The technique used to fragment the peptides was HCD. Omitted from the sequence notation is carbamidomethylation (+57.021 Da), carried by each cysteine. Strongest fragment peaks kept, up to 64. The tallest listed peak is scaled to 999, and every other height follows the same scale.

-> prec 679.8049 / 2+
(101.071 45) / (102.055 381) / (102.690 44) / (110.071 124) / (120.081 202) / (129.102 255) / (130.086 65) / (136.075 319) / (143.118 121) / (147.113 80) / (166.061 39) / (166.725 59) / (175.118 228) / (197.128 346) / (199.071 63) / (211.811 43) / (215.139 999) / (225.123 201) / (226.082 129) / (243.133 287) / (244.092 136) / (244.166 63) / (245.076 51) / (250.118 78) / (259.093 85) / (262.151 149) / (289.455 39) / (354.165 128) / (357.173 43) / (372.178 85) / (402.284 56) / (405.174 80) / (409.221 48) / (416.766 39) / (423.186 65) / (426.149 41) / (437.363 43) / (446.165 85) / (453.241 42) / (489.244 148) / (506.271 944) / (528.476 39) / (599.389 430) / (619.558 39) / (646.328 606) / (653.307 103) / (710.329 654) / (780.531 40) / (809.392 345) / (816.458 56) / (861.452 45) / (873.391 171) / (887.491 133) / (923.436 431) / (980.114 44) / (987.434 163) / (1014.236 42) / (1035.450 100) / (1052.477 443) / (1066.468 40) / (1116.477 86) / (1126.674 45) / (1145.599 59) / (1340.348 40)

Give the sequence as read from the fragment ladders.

The precursor sits at m/z 679.8049 with charge 2+, so the neutral mass is 1357.595 Da.

y fragments, read from the C-terminus, starting with one water and one proton (19.018):
y1 175.118: +156.100 = R
y2 262.151: +87.033 = S
y3 409.221: +147.070 = F
y4 506.271: +97.050 = P
y5 653.307: +147.036 = M(+15.99)
y6 710.329: +57.022 = G
y7 873.391: +163.062 = Y
y8 987.434: +114.043 = N
y9 1116.477: +129.043 = E
Delta mass, final y ion to intact peptide (MH+): 242.13 = a gap (could be E + L/I, or K + N, in either order)

b ions, from the N-terminus, starting at a proton (1.007):
b2 243.133: +242.126 = a gap (could be E + L/I, or K + N, in either order)
b3 372.178: +129.045 = E

Reading, N- to C-terminus: <242.126>ENYGM(+15.99)PFSR (unresolved stretches are given as masses).

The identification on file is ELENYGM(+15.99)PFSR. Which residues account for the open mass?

The gap of 242.126 is EL, calculated 242.127.
Its calculated mass is 1357.597 Da, and the precursor gives 1357.595.

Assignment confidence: confident, 99%
Peaks accounted for: 215.139 (a2); 506.271 (y4); 710.329 (y6); 646.328 (y6-CH4SO); 1052.477 (y9-CH4SO); 923.436 (y8-CH4SO); 102.055 (a1); 809.392 (y7-CH4SO); 136.075 (immonium Y); 243.133 (b2); 175.118 (y1); 120.081 (immonium F); 225.123 (b2-H2O); 873.391 (y7); 987.434 (y8); 262.151 (y2); 489.244 (y4-NH3); 244.092 (internal EN); 226.082 (internal EN-H2O); 354.165 (b3-H2O); 653.307 (y5); 1116.477 (y9); 372.178 (b3); 409.221 (y3); 357.173 (internal LEN)